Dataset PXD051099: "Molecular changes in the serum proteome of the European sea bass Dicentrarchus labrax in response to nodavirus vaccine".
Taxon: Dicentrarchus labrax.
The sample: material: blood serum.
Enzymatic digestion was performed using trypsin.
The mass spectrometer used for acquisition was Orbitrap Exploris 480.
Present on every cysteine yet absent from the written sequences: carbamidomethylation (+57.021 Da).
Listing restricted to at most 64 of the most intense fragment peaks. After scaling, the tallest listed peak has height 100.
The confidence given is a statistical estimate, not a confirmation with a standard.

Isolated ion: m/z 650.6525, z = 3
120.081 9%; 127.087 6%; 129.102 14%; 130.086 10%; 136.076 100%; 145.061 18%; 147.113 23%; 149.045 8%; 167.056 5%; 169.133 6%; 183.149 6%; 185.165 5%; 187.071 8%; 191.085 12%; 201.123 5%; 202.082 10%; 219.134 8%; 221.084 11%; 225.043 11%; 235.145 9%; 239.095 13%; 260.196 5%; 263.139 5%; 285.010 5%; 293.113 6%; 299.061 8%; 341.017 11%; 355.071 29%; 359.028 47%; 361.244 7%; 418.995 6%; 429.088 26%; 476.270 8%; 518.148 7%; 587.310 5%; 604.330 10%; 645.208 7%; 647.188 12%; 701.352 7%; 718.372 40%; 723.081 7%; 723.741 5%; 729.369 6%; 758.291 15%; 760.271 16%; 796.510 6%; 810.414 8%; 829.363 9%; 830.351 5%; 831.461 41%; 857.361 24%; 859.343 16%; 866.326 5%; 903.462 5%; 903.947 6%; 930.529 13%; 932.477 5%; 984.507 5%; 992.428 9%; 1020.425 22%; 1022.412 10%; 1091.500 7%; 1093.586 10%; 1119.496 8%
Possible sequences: {"SGGEYELVYVLNQDTIK, carrying a sodium ion in place of a proton (+21.982 Da) at an undetermined site": "good"}
Protein: Complement component C9 (A0A8C4F532); Location: 404-420; Species: Dicentrarchus labrax
Interpreted peaks:
120.081 9% <?>; 127.087 6% <?>; 129.102 14% <y1-H2O+>; 130.086 10% <y1-NH3+>; 136.076 100% <Imm-Y>; 145.061 18% <b2+>; 147.113 23% <y1+>; 149.045 8% <?>; 167.056 5% <?>; 169.133 6% <?>; 183.149 6% <?>; 185.165 5% <?>; 187.071 8% <int. GE>; 191.085 12% <?>; 201.123 5% <?>; 202.082 10% <b3+>; 219.134 8% <?>; 221.084 11% <?>; 225.043 11% <?>; 235.145 9% <int. VY-CO>; 239.095 13% <?>; 260.196 5% <y2+>; 263.139 5% <int. VY>; 285.010 5% <?>; 293.113 6% <int. EY>; 299.061 8% <?>; 341.017 11% <?>; 355.071 29% <?>; 359.028 47% <?>; 361.244 7% <y3+>; 418.995 6% <?>; 429.088 26% <?>; 476.270 8% <y4+>; 518.148 7% <?>; 587.310 5% <y5-NH3+>; 604.330 10% <y5+>; 645.208 7% <b6+>; 647.188 12% <?>; 701.352 7% <y6-NH3+>; 718.372 40% <y6+>; 723.081 7% <?>; 723.741 5% <?>; 729.369 6% <?>; 758.291 15% <b7+>; 760.271 16% <?>; 796.510 6% <?>; 810.414 8% <y13++>; 829.363 9% <a8+>; 830.351 5% <?>; 831.461 41% <y7+>; 857.361 24% <b8+>; 859.343 16% <?>; 866.326 5% <?>; 903.462 5% <y15++>; 903.947 6% <?>; 930.529 13% <y8+>; 932.477 5% <?>; 984.507 5% <?>; 992.428 9% <a9+>; 1020.425 22% <b9+>; 1022.412 10% <?>; 1091.500 7% <a10+>; 1093.586 10% <y9+>; 1119.496 8% <b10+>